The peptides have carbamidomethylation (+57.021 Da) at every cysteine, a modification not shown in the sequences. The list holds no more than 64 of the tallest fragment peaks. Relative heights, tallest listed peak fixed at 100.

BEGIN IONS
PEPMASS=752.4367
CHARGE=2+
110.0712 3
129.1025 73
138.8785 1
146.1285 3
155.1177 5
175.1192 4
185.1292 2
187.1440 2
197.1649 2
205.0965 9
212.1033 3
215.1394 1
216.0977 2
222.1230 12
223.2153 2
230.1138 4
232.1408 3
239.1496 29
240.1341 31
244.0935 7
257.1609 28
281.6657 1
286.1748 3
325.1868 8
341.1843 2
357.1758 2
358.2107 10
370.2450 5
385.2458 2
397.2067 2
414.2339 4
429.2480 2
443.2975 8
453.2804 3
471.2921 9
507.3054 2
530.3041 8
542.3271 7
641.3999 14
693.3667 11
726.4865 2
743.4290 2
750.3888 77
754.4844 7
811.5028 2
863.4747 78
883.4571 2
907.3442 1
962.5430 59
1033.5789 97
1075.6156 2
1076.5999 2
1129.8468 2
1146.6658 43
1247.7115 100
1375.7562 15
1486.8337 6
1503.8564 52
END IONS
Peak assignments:
175.1192: y1
232.1408: y2
530.3041: y5
693.3667: y6
750.3888: y7
863.4747: y8
962.5430: y9
1033.5789: y10
1146.6658: y11
1247.7115: y12
1375.7562: y13
257.1609: b2
358.2107: b3
471.2921: b4
542.3271: b5
641.3999: b6
754.4844: b7
811.5028: b8
239.1496: b2-H2O
240.1341: b2-NH3
341.1843: b3-NH3
453.2804: b4-H2O
443.2975: a4
726.4865: a7
743.4290: parent-H2O++
1503.8564: parent
185.1292: int IA
187.1440: int TI-CO
212.1033: int QT-H2O
215.1394: int TI
230.1138: int QT
286.1748: int TIA
385.2458: int TIAV
414.2339: int QTIA
Best match: KQTIAVIGYGIQGR
Reliability: near certain, 99%
Modifications: none
Calculated mass: 1502.8569 Da
Precursor mass error: +1.3 ppm
Explained intensity: 82%
Measured neutral mass: 1502.859 Da

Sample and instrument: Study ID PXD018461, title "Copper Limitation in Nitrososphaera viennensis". The sample comes from Nitrososphaera viennensis EN76. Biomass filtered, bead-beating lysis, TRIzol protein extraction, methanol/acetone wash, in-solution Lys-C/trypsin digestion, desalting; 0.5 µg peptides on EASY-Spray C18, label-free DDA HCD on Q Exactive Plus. Experimental condition: strain: EN76; material: cells; treatment: copper limitation (TETA chelator); time: 13 days; extract: TRIzol protein extract. Peptides were generated by digestion with trypsin. Tandem mass spectra were obtained on Q Exactive Plus. Multiply charged fragments may be listed at their singly charged m/z, since the data were charge-deconvoluted.